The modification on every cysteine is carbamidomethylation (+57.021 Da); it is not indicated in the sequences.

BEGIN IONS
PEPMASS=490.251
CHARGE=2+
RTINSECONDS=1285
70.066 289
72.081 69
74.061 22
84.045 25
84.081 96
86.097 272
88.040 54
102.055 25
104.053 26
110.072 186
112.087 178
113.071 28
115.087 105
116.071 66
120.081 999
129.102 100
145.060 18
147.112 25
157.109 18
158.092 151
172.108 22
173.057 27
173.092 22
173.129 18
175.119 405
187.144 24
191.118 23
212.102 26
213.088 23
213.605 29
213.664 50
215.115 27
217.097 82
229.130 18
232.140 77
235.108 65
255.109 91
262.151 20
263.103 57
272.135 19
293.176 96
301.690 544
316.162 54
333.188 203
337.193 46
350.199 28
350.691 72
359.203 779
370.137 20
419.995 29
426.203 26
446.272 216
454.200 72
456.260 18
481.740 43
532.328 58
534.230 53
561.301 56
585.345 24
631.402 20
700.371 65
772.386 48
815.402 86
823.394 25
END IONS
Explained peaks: {"y1": 175.119, "y2": 232.140, "y3": 333.188, "y4": 446.272, "y5^2": 301.690, "y6^2": 359.203, "b2": 263.103, "b4": 534.230, "y1-18": 157.109, "y1-17": 158.092, "y2-17": 215.115, "y3-17": 316.162, "y5-17": 585.345, "y5-17^2": 293.176, "y6-17": 700.371, "y6-18^2": 350.199, "y6-17^2": 350.691, "y7-17": 815.402, "a2": 235.108, "parent-17^2": 481.740, "int. DR": 272.135, "Imm-T": 74.061, "Imm-L/I": 86.097, "Imm-D": 88.040, "Imm-R-17": 112.087, "Imm-F": 120.081}
Leading candidate: FDDRITGR (prob. 0.99)
Modifications: none
Elemental formula: C41H66N14O14
Monoisotopic mass: 978.4883 Da
Matched intensity: 70%
Cleavages seen: 6 of 7
Neutral mass: 978.487 Da

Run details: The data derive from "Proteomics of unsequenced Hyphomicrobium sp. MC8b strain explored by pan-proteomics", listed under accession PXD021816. In terms of species, the sample is from Hyphomicrobium sp. MC8b. Recorded for this sample: strain: MC8b; material: cells; medium: mineral minimal medium; time: exponential phase; genome: PRJEB40967. The proteins underwent trypsin digestion. Tandem mass spectra were obtained on Q Exactive HF.